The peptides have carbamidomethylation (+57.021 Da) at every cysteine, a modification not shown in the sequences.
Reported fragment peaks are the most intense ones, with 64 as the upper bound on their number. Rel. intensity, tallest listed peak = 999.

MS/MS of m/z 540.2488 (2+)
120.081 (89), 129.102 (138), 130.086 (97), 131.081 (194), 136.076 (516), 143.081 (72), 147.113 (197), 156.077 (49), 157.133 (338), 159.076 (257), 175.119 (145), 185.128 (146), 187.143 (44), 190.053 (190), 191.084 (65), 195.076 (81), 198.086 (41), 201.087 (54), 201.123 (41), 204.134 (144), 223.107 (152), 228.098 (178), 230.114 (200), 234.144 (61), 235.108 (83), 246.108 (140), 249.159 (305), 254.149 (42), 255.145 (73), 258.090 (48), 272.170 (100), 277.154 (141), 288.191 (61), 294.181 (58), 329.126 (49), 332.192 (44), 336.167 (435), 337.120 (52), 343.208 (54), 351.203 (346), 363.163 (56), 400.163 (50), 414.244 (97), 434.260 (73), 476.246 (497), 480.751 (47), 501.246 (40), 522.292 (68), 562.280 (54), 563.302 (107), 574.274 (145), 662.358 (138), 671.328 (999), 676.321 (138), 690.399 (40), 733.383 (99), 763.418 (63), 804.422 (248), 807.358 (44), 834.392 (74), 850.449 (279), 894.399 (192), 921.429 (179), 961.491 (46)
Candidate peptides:
#1 SASYPCAAPR (almost certain, 99%)
Molecular formula: C45H70N14O15S | Calculated monoisotopic mass: 1078.4866 Da | Share of listed intensity explained: 40% | Bonds covered: 8 of 9 | Observed mass: 1078.483 Da | Stretches of unproven order: S1-A2
Fragment matches: {"y1": 175.12, "y2": 272.17, "y3": 343.21, "y4": 414.24, "y5": 574.27, "y6": 671.33, "y6 2+": 336.17, "y7": 834.39, "y8": 921.43, "b2": 159.08, "b3": 246.11, "y2-NH3": 255.15, "b3-H2O": 228.10, "a2": 131.08, "PCA internal": 329.13, "PCAA internal": 400.16, "imm(Y)": 136.08}

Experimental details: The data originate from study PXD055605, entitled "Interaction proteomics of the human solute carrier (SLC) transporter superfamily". Source organism: Homo sapiens. Experimental condition: strain: HEK 293 Jump In T-REx; material: cells; genotype: overexpression of strep-HA-tagged SLC15A3; treatment: doxycycline induction; dose: 1 µg/mL doxycycline; time: 24 h induction; medium: high-glucose DMEM with 10% FBS; extract: StrepTactin affinity purification. enzyme=trypsin. Acquisition details: instrument Q Exactive, fragmentation HCD.